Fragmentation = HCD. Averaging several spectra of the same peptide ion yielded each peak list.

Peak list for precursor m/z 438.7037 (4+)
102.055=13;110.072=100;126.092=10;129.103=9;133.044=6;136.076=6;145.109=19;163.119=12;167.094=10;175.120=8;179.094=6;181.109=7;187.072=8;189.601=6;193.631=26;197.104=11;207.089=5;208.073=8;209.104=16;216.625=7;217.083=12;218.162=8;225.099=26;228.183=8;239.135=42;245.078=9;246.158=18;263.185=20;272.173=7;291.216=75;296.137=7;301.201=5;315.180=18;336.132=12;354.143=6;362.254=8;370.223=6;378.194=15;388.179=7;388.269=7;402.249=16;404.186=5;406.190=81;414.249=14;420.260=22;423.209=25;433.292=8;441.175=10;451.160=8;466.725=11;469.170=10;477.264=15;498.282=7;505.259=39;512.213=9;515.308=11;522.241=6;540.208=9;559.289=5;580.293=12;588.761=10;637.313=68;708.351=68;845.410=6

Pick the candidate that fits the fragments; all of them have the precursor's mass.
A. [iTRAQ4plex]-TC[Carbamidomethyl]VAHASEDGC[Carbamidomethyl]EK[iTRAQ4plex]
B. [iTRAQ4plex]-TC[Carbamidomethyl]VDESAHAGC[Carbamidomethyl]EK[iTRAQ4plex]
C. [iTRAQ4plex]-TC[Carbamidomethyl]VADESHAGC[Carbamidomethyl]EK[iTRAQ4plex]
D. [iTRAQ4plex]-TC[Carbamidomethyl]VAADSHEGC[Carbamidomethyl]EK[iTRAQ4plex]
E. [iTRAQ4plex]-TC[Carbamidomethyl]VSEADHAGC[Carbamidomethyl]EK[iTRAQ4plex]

Chosen: C ([iTRAQ4plex]-TC[Carbamidomethyl]VADESHAGC[Carbamidomethyl]EK[iTRAQ4plex]). Ion matches (b and y): 8 for A, 10 for B, 12 for C, 8 for D and 10 for E.

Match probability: 99%
Matched peaks: immonium H at 110.072; b2 at 406.190; y1 at 291.216; y4 at 637.313; y5 at 708.351; b3 at 505.259; int SH at 225.099; y6 2+ at 423.209; y2 at 420.260; whole tag at 145.109; b1 at 246.158; y2-H2O at 402.249; int HA at 209.104; a3 at 477.264; a2 at 378.194; immonium E at 102.055; int ESH-H2O at 336.132; y3 at 580.293; int ES at 217.083; int SH-CO at 197.104; y7 2+ at 466.725; int DESH at 469.170; y9 2+ at 588.761; int DE at 245.078; a1 at 218.162; int AD at 187.072; int HA-CO at 181.109; int SHA at 296.137; b2-H2O at 388.179; int ESH at 354.143; immonium C(cam) at 133.044; y8-H2O 2+ at 522.241; y6 at 845.410; int SH-H2O at 207.089